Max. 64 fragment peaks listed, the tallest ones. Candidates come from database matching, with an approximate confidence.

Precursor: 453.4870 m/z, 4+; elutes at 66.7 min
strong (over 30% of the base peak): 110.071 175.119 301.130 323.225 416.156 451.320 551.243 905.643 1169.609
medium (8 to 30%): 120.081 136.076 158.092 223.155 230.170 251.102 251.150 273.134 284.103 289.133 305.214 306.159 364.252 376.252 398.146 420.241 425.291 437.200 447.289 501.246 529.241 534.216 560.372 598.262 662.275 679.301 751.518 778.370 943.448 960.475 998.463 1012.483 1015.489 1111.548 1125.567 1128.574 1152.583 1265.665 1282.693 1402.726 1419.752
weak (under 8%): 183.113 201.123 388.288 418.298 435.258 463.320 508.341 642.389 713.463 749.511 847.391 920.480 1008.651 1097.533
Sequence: (+304.21)-LDYHISVQNMMR
How sure: very strong, 99%
Not ruled out: none found
Elemental formula: C72[13C]7H128N20[15N]2O22S2
Mass error: -0.1 ppm
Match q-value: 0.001
Source protein: ATP synthase peripheral stalk subunit b, mitochondrial (Atp5pb, Q9CQQ7)
Position in protein: 197-208
Species: Mus musculus
Neutral mass: 1809.919 Da
Residues whose order the peaks leave open: D2-S6
Peak labels: {"immonium H": 110.071, "immonium Y": 136.076, "y1-NH3": 158.092, "y1": 175.119, "y2-NH3": 289.133, "intact tag": 305.214, "y2": 306.159, "DYH internal": 416.156, "b1": 418.298, "y3": 437.200, "YHIS internal": 501.246, "DYHI internal": 529.241, "y4-NH3": 534.216, "y4": 551.243, "y5-NH3": 662.275, "y5": 679.301, "y6": 778.370, "y7-H2O": 847.391, "y8-H2O": 960.475, "y9-H2O": 1097.533}

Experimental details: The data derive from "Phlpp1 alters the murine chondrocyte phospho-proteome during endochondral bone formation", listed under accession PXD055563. The sample analysed here came from Mus musculus. Conditions of this sample: material: chondrocytes; extract: total protein (unenriched); fraction: 09. The protease here was trypsin. Note that the instrument was Orbitrap Fusion Lumos.